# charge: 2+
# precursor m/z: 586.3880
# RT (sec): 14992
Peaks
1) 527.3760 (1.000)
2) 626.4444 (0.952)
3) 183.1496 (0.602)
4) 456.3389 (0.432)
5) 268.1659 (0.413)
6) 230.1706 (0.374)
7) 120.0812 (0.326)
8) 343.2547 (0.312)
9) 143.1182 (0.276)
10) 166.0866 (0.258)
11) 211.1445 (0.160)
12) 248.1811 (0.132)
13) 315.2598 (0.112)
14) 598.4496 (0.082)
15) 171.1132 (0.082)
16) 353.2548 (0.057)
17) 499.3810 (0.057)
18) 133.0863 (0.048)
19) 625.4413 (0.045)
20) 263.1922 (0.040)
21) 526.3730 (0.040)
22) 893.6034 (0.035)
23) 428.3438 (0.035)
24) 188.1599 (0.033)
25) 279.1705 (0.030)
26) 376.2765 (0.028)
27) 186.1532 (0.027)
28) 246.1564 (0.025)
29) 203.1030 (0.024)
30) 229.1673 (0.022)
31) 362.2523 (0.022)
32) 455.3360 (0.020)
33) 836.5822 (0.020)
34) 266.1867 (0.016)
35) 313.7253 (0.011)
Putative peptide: [TMT6plex]-LLAVPIGLF, 0.99
Modifications: a TMT 6/10/11-plex tag on the N-terminus | Formula: C56[13C]4H99N10[15N]O12 | Theoretical neutral mass: 1170.7579 Da | Precursor mass error: +3.0 ppm | Share of listed intensity explained: 90% | Bond coverage: 7 of 8 | Protein: Divinyl chlorophyllide a 8-vinyl-reductase, chloroplastic (EMIHUDRAFT_426672, R1D7A7) | Residues: 293-301 | Measured neutral mass: 1170.761 Da | Residues whose order the peaks leave open: P5-I6
Matched peaks: 527.3760 -> b3, 626.4444 -> b4, 183.1496 -> int. PI-CO, 456.3389 -> b2, 268.1659 -> int. AVP, 230.1706 -> cleaved tag, 120.0812 -> immonium F, 343.2547 -> b1, 143.1182 -> int. AV-CO, 166.0866 -> y1, 211.1445 -> int. PI, 315.2598 -> a1, 598.4496 -> a4, 171.1132 -> int. AV, 499.3810 -> a3, 893.6034 -> b7, 428.3438 -> a2, 279.1705 -> y2, 836.5822 -> b6

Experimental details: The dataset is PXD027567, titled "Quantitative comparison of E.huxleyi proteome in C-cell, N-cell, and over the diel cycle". Organism(s): Emiliania huxleyi. Protein cleavage by trypsin. Mass spectrometer Q Exactive HF, fragmentation HCD.